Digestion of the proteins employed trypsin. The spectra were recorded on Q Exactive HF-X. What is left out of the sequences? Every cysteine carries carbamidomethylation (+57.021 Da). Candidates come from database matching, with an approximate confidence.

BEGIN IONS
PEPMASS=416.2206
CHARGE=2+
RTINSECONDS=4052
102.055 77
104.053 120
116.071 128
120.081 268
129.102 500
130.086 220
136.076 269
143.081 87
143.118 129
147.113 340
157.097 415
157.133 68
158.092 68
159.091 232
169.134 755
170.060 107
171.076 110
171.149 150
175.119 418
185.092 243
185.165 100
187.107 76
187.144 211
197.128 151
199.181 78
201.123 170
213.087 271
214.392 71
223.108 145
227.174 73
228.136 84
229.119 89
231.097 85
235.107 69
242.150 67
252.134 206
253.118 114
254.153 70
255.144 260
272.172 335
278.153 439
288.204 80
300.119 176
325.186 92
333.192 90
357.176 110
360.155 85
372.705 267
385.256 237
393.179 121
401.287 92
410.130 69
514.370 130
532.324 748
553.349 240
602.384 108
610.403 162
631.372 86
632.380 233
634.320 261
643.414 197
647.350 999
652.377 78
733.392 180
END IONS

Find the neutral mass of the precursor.
830.427 Da. Working: subtract the proton mass 1.00728 from the m/z, then multiply by 2.

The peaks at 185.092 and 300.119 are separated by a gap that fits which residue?
For a gap of 115.027, the match is aspartate (D), with residue mass 115.027.

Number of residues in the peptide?
Residues: 7.

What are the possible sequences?
* SPDFIPR 0.99

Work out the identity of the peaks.
647.350: y5+
532.324: y4+
175.119: y1+
157.097: a2+
272.172: y2+
120.081: imm F
372.705: y6++
255.144: y2-NH3+
185.092: b2+
385.256: y3+
300.119: b3+
360.155: internal PDF
158.092: y1-NH3+

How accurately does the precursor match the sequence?
Theoretical m/z = 416.2216, thus error = -2.4 ppm.